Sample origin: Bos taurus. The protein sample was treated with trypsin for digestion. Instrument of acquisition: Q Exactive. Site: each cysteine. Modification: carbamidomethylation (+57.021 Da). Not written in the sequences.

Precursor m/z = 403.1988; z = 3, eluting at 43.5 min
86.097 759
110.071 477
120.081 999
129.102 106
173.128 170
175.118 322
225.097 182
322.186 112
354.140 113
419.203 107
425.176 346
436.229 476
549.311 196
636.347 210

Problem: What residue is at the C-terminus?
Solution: R, that is, arginine.

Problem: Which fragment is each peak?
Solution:
175.118: y1 +R
322.186: y2 +F
436.229: y3 +N
549.311: y4 +I
636.347: y5 +S
225.097: b2 +HS
354.140: b3 +E
425.176: b4 +A
419.203: y3-17
86.097: immonium L/I
110.071: immonium H
120.081: immonium F

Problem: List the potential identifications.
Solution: HSEAFSINFR
Estimated confidence: high, 99%